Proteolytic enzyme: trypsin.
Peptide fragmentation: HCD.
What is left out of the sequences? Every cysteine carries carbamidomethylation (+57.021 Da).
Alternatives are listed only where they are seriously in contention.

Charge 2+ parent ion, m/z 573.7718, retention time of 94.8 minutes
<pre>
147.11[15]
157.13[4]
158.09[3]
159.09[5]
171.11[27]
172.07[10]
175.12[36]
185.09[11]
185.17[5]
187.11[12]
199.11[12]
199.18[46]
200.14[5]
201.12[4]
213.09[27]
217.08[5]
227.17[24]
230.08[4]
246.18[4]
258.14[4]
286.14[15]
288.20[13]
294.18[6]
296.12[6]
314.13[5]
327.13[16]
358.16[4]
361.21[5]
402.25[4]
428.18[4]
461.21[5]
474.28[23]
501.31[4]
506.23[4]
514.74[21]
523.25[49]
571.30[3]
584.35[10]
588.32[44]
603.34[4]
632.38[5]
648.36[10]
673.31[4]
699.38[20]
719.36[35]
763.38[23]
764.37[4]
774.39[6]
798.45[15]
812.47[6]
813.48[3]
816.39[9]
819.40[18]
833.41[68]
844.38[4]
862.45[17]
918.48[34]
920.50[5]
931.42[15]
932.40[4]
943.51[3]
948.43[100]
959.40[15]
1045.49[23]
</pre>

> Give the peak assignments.
158.09 [y1-NH3], 159.09 [immonium W], 171.11 [a2], 175.12 [y1], 185.09 [PD-CO internal], 199.11 [b2], 213.09 [PD internal], 230.08 [DN internal], 286.14 [a3], 288.20 [y2], 296.12 [b3-H2O], 314.13 [b3], 327.13 [PDN internal], 428.18 [b4], 474.28 [y3], 514.74 [y8-NH3^2+], 523.25 [y8^2+], 571.30 [y4-NH3], 588.32 [y4], 719.36 [y5], 816.39 [y6-NH3], 833.41 [y6], 931.42 [y7-NH3], 948.43 [y7], 1045.49 [y8]

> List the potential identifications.
TPDNMNWLR, probability 0.99

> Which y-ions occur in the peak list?
y1, y2, y3, y4, y5, y6, y7 and y8.